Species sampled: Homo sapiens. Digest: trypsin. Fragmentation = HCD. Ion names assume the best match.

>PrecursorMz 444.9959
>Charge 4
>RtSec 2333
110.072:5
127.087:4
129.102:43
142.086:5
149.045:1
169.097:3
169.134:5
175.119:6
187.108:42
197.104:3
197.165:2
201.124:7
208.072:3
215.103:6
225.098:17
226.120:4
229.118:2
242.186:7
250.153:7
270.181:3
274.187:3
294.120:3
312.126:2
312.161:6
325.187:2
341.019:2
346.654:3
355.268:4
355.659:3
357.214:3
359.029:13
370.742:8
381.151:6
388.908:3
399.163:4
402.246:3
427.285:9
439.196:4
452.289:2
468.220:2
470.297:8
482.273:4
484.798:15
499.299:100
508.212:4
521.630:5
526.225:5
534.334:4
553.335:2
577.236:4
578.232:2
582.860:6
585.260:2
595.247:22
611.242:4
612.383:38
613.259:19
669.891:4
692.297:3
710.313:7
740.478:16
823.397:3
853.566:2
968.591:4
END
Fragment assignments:
175.119,y1 +R
274.187,y2 +V
402.246,y3 +Q
499.299,y4 +P
250.153,y4++
612.383,y5 +I
740.478,y6 +K
370.742,y6++
853.566,y7 +L
427.285,y7++
968.591,y8 +D
484.798,y8++
534.334,y9++ +V
582.860,y10++ +P
388.908,y10+++
669.891,y12++ +SS
521.630,y14+++ +SH
215.103,b2 +DV
439.196,b4 +SH
526.225,b5 +S
613.259,b6 +S
710.313,b7 +P
355.659,b7++
482.273,y4-NH3
508.212,b5-H2O
595.247,b6-H2O
692.297,b7-H2O
346.654,b7-H2O++
187.108,a2
585.260,a6
197.104,int. SH-CO
201.124,int. DL-CO
225.098,int. SH
226.120,int. PQ
229.118,int. DL
242.186,int. LK
325.187,int. PQV
355.268,int. LKI
357.214,int. DLK
399.163,int. SHSS
470.297,int. DLKI
553.335,int. PVDLK
110.072,immonium H
Possible peptides: {"DVSHSSPVDLKIPQVR": "99%"}
Modified residues: none
Formula: C77H129N23O25
Calculated monoisotopic mass: 1775.9530 Da
Precursor error: +0.8 ppm
Explained intensity: 78%
Bonds covered: 13 of 15
Species: Homo sapiens